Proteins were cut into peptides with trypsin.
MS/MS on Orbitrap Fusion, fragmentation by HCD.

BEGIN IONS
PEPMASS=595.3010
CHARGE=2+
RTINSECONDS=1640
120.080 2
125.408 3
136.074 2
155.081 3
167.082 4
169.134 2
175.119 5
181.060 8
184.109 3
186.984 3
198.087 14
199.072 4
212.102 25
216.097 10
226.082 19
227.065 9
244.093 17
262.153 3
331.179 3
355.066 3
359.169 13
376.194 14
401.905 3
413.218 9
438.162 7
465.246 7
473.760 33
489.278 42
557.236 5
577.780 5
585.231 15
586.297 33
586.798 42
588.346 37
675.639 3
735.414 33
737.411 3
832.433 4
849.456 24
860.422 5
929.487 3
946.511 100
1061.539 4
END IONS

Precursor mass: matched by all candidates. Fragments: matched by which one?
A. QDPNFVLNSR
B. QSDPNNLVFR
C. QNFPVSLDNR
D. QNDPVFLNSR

Option: A; peptide: QDPNFVLNSR. b and y ions matched in the spectrum: 11 for A, 3 for B, 3 for C and 6 for D.

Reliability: 99%
What each peak is: y8 at 946.511 | y4 at 489.278 | p-H2O^2 isotope at 586.798 | y5 at 588.346 | p-H2O^2 at 586.297 | y8^2 at 473.760 | y6 at 735.414 | PN internal at 212.102 | y7 at 849.456 | b2-H2O at 226.082 | b2 at 244.093 | b5-NH3 at 585.231 | y3 at 376.194 | y3-NH3 at 359.169 | a2 at 216.097 | b2-NH3 at 227.065 | b4-NH3 at 438.162 | y8-NH3^2 at 465.246 | y1 at 175.119 | y9 at 1061.539 | y7-NH3 at 832.433 | y8-NH3 at 929.487 | y2 at 262.153 | PN-CO internal at 184.109 | immonium F at 120.080